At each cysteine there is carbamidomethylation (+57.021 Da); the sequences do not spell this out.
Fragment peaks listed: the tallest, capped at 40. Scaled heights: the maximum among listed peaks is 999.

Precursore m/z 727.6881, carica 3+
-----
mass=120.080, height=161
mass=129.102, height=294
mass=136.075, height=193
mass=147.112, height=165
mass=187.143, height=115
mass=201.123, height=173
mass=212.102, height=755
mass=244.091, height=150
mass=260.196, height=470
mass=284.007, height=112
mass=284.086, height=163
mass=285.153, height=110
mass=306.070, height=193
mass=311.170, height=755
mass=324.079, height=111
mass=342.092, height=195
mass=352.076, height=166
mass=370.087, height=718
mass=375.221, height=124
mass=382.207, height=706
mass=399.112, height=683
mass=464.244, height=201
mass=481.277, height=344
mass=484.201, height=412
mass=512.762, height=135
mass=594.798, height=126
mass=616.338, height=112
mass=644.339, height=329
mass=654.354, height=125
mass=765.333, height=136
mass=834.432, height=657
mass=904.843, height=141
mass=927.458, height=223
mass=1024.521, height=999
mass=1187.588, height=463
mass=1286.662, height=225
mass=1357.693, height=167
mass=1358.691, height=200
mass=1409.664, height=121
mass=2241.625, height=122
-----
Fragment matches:
mz,ion
129.102,y1-H2O
136.075,imm. Y
147.112,y1
260.196,y2
285.153,int. NVA
311.170,int. PNV
375.221,y3
382.207,int. PNVA
464.244,y8^2
481.277,int. PNVAV
512.762,y9^2
644.339,int. PNVAVY
834.432,y15^2
927.458,y8
1024.521,y9
1187.588,y10
1286.662,y11
1357.693,y12
1358.691,y12 13C
Peptide matches:
1) [Acetyl]-NEDIPNVAVYPHNGMIDLK - probable, 90%
Molecular formula: C96H149N25O31S
Calculated monoisotopic mass: 2180.0572 Da
Protein: Sodium/potassium-transporting ATPase subunit beta-3 (ATP1B3, P54709)
Position in protein: 195-213
Protein's organism: Homo sapiens
Residues the ladder does not order: N1-I4, P5-V7, H12-I16

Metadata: Sample organism: Homo sapiens. Digestion enzyme: trypsin. For these spectra the fragmentation method was HCD.